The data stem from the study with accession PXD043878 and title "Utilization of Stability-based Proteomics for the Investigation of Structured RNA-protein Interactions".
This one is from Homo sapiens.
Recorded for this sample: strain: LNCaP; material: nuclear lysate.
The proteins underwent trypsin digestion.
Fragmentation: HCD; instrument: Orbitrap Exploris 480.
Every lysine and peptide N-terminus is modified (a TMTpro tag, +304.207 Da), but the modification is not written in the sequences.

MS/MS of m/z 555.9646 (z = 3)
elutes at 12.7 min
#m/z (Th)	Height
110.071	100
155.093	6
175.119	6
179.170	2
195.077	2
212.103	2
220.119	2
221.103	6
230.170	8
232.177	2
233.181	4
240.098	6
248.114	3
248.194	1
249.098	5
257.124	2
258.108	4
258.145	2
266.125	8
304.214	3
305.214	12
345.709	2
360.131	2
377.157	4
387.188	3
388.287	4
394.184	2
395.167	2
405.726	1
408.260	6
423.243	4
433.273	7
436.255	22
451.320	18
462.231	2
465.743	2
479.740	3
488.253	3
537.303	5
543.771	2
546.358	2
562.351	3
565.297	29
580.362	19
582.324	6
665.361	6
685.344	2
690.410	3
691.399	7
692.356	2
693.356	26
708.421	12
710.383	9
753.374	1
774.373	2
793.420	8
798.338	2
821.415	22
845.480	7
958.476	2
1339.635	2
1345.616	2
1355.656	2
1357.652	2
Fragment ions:
ion	m/z
imm H	110.071
b2	565.297
b3	693.356
b4	821.415
b1	436.255
y2	580.362
y1	451.320
whole tag	305.214
y3	708.421
int QH	266.125
a4	793.420
y3-17	691.399
y4	845.480
a3	665.361
int EQ-18	240.098
a1	408.260
a2	537.303
y4^2+	423.243
int HQE-18	377.157
int EQ	258.108
y2-18	562.351
b5^2+	479.740
y3-18	690.410
b5	958.476
int HQE	395.167
int QQ	257.124
y3-18^2+	345.709
b6^2+	543.771
int QQH	394.184
Leading candidate: MEQQHQEK (prob. 0.99)
Mods: only the fixed ones; Formula: C58[13C]14H118N16[15N]4O22S; Precursor mass error: -4.9 ppm; Bond coverage: 7 of 7; Observed mass: 1664.872 Da; Residues the ladder does not order: none